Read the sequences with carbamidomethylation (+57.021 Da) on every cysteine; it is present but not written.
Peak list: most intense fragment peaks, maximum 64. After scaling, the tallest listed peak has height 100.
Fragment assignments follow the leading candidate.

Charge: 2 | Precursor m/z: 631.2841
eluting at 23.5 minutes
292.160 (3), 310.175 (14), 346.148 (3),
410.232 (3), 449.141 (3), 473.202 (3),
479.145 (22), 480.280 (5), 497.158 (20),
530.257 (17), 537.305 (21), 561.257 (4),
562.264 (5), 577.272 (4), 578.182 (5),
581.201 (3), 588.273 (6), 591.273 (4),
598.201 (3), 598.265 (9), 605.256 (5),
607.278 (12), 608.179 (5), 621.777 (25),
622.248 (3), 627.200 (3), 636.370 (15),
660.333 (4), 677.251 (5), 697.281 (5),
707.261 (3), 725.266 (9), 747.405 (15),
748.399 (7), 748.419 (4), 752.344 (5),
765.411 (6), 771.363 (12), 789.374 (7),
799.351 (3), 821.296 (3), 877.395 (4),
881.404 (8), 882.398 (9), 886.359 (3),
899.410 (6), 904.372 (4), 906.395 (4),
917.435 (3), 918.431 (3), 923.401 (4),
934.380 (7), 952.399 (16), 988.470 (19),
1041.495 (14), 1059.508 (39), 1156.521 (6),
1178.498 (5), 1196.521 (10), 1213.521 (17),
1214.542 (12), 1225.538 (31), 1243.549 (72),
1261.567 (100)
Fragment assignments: 310.175 (y2), 480.280 (y4), 537.305 (y5), 636.370 (y6), 789.374 (y7), 917.435 (y8), 988.470 (y9), 1059.508 (y10), 530.257 (y10^2), 473.202 (b5), 725.266 (b7), 952.399 (b10), 771.363 (y7-H2O), 899.410 (y8-H2O), 1041.495 (y10-H2O), 1156.521 (y11-H2O), 707.261 (b7-H2O), 821.296 (b9-H2O), 934.380 (b10-H2O), 1261.567 (prec), 918.431 (y8 isotope)
Peptide call: SDAAQEVGGIYK, carrying an aluminium ion in place of three protons (+23.958 Da) at an undetermined site (0.90)
Source protein: SH3 domain protein (CCNA_03169, A0A0H3CAX6) | Observed mass: 1260.554 Da

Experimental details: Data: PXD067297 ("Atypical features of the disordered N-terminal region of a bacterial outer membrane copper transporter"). Biological source: Caulobacter vibrioides NA1000. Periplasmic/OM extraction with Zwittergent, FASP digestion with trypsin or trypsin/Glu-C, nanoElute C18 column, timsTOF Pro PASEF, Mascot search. Recorded for this sample: strain: NA1000; medium: PYE. Digestion: trypsin. Data acquired on timsTOF Pro.